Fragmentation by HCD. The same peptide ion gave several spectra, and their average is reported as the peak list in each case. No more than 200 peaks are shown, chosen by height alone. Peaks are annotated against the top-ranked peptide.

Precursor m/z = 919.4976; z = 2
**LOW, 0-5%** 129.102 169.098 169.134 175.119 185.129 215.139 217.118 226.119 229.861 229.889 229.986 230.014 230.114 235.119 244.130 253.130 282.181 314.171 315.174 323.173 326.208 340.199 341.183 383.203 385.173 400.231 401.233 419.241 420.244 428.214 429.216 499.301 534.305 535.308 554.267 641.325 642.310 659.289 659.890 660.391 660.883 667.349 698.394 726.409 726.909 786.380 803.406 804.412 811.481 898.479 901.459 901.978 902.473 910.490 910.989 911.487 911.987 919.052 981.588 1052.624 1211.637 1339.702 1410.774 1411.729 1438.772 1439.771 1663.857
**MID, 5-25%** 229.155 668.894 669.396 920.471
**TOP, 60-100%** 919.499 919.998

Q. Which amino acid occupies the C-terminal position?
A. R = arginine.

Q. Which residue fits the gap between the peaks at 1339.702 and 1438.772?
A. Spacing 99.070 -> valine (V), residue mass 99.068.

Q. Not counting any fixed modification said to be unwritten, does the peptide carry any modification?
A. The answer is no.

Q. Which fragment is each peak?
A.
919.499,prec 2+
919.998,prec 2+ isotope
668.894,y13 2+
669.396,y13 2+ isotope
726.409,y14 2+
726.909,y14 2+ isotope
910.989,prec-NH3 2+
400.231,y4
910.490,prec-H2O 2+
383.203,y4-NH3
1438.772,b14
175.119,y1
911.487,prec-NH3 2+ isotope
1052.624,y11
660.391,y13-NH3 2+
1439.771,b14 isotope
226.119,int(PAG)
981.588,y10
1410.774,a14
811.481,y8
698.394,y7
786.380,b7
660.883,y13-NH3 2+ isotope
1339.702,b13
911.987,prec-NH3 2+ 2nd isotope
499.301,y5
169.098,int(PA)
1211.637,b12
401.233,y4 isotope
185.129,b2

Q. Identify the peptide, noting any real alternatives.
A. ALSDDQRAGILAQVPAGR
Probability: 0.99

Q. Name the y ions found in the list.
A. y1, y4, y5, y7, y8, y10, y11, y13 and y14.